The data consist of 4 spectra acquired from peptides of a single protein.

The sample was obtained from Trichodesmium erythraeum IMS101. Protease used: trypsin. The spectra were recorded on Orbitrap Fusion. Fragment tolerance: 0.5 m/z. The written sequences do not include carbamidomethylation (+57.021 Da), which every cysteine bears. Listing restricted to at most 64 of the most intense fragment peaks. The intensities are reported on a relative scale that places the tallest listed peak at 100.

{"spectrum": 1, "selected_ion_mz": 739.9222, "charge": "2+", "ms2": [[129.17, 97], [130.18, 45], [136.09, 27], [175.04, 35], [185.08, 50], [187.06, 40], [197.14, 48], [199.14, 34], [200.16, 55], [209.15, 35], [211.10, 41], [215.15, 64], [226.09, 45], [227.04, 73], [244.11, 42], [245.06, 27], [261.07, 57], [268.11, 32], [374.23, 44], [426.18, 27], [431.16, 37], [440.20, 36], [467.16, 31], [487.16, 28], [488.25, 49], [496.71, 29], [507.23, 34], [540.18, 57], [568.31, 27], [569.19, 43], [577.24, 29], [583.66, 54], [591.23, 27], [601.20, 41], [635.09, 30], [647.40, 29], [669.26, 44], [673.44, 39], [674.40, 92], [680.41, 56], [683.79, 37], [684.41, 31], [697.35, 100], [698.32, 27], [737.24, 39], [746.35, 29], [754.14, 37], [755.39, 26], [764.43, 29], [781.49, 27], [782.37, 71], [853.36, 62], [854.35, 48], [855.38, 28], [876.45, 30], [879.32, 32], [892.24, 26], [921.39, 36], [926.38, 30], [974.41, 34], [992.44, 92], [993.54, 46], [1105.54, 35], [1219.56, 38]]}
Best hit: IPEFGHTPLILNK, probability 98%
Interpreted peaks: y6+ = 697.35, y9+ or b9+ = 992.44, b7+ = 782.37, y2+ = 261.07, y3+ = 374.23, b2+ = 211.10, b10+ = 1105.54, b9-H2O+ = 974.41, b8+ = 879.32, y11++ = 635.09, y9++ or b9++ = 496.71, b7-H2O+ = 764.43, b4+ or y4+ = 487.16, y7-NH3+ = 781.49, y6+ isotope = 698.32

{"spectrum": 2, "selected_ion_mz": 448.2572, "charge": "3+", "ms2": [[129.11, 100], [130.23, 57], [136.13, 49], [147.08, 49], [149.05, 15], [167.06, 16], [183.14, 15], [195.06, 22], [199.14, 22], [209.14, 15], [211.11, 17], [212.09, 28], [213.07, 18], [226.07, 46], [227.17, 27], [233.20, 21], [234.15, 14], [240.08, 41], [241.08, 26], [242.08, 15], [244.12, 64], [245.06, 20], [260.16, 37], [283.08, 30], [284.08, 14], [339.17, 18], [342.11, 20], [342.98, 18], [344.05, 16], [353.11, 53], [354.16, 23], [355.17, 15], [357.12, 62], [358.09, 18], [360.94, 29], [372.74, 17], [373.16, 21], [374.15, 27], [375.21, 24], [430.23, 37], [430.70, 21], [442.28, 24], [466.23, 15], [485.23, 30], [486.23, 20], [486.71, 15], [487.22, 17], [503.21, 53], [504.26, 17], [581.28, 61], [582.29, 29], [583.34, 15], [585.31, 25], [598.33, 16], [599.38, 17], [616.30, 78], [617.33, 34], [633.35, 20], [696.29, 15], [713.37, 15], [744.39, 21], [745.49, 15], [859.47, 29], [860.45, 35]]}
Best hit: QELLDKIENIK, probability 99%
Interpreted peaks: y1-H2O+ = 129.11, y5+ = 616.30, b3-H2O+ = 353.11, y4+ = 503.21, y1+ = 147.08, b2-H2O+ = 240.08, y2+ = 260.16, y7++ = 430.23, y5+ isotope = 617.33, b8++ = 485.23, y7+ = 859.47, y3+ = 374.15, parent-H2O+++ = 442.28, y6+ = 744.39, y6++ = 373.16, y4+ isotope = 504.26, y8++ = 486.71, b4-H2O+ = 466.23

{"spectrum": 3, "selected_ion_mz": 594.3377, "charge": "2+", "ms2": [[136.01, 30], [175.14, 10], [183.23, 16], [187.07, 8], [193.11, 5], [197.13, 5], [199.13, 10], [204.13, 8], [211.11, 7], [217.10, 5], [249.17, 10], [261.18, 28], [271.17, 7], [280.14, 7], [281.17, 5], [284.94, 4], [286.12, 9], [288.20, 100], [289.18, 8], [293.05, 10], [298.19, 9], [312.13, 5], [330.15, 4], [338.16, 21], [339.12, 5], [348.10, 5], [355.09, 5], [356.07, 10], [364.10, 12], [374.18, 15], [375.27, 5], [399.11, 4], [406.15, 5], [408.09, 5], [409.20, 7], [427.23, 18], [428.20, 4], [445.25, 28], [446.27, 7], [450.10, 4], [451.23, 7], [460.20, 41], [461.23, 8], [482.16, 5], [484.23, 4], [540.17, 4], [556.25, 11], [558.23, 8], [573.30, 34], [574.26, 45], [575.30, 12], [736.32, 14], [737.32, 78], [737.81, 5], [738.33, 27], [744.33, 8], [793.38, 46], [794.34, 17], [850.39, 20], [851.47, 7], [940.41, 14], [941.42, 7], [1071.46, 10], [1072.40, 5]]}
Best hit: (-17.03)-QILLYEALGGK, probability 99%
Interpreted peaks: y7+ = 737.32, y6+ = 574.26, Y immonium = 136.01, y3+ = 261.18, y5+ = 445.25, b3+ = 338.16, y8+ = 850.39, y5-H2O+ = 427.23, y4+ = 374.18, y6+ isotope = 575.30, y6-H2O+ = 556.25, y2-NH3+ = 187.07, y2+ = 204.13, b4+ = 451.23, y5+ isotope = 446.27, y8+ isotope = 851.47, y9++ = 482.16, y4+ isotope = 375.27, a2+ = 197.13

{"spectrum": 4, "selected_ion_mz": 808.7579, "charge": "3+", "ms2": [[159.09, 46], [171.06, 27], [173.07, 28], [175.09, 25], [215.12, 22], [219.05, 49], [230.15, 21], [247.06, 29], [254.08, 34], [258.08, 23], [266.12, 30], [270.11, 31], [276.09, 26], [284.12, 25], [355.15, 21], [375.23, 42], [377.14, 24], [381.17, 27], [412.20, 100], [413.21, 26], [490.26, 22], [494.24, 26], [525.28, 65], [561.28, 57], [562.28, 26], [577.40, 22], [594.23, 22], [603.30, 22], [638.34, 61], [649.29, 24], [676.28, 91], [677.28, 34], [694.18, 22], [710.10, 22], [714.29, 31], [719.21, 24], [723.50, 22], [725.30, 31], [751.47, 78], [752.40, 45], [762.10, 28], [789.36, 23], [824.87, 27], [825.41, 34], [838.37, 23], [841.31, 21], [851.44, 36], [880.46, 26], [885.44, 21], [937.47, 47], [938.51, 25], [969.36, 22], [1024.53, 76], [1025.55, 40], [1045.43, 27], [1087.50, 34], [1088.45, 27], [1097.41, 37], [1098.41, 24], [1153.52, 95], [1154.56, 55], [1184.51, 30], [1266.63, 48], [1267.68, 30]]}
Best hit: ASLTGAM(+15.99)QGPDLIESWLLLHQK, probability 99%
Interpreted peaks: y3+ = 412.20, y9+ = 1153.52, y6+ = 751.47, y8+ = 1024.53, y4+ = 525.28, y5+ = 638.34, y9+ isotope = 1154.56, y10+ = 1266.63, y7+ = 937.47, y6+ isotope = 752.40, y8+ isotope = 1025.55, y14++ = 825.41, b3-H2O+ = 254.08, y10+ isotope = 1267.68, b11+ = 1045.43, y15-NH3++ or y15-H2O++ = 880.46, y3+ isotope = 413.21, y7+ isotope = 938.51, y2-NH3+ = 258.08, y9++ = 577.40, b4-H2O+ = 355.15

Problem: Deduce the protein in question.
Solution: Glutamate--tRNA ligase (gltX, Q119Z5).

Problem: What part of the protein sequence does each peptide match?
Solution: QILLYEALGGK (221-231), IPEFGHTPLILNK (232-244), ASLTGAMQGPDLIESWLLLHQK (446-467), QELLDKIENIK (863-873).

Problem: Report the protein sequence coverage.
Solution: That is 57 of 881 residues, so 6%.